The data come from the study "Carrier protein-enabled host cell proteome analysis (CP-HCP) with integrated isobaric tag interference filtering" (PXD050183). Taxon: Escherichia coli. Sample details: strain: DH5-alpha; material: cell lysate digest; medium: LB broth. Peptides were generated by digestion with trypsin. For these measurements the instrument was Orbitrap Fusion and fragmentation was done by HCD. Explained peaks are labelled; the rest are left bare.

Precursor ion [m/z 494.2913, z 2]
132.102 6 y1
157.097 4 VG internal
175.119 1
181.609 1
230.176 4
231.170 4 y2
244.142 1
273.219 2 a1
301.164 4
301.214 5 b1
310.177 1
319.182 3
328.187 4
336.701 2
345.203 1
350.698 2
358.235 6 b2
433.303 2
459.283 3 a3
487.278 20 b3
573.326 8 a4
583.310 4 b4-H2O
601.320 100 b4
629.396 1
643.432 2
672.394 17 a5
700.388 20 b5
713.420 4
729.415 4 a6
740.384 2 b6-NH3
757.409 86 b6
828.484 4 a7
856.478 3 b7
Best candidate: (tmt)-AGENVGVL
Posterior probability: 99%
Other candidates: none close
Mods: a TMT 6/10/11-plex tag on the N-terminus
Monoisotopic mass: 986.5600 Da
Bond coverage: 7 of 7
Neutral mass: 986.568 Da
Order taken from the database: none